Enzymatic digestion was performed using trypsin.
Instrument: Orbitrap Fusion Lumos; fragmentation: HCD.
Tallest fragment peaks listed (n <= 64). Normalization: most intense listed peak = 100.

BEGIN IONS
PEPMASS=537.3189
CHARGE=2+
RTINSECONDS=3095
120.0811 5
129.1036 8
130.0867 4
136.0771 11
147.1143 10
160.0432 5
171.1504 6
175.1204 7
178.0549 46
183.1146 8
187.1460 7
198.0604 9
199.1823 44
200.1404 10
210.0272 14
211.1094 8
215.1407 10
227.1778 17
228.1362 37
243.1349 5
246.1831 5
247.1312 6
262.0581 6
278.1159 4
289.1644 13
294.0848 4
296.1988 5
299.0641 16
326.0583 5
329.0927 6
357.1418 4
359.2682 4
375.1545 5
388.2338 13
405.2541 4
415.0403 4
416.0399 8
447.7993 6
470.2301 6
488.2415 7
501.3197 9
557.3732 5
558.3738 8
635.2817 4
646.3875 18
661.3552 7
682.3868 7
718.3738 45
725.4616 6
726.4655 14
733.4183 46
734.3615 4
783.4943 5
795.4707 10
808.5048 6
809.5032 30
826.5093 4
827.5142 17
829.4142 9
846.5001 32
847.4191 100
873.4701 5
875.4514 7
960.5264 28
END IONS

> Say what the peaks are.
129.1036 (y1-18), 130.0867 (y1-17), 147.1143 (y1), 200.1404 (a2), 211.1094 (b2-17), 228.1362 (b2), 246.1831 (y2), 359.2682 (y3), 375.1545 (internal SGTE), 646.3875 (y6), 733.4183 (y7), 846.5001 (y8)

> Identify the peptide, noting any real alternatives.
INISGTEIVK
Estimated probability: 99%
Runners-up: nothing close
Probable second peptide in the scan: LLEGC(cam)LVGGR (2+, m/z 537.30): 175.1204 (y1), 227.1778 (b2), 289.1644 (y3), 388.2338 (y4), 501.3197 (y5), 661.3552 (y6), 718.3738 (y7), 847.4191 (y8)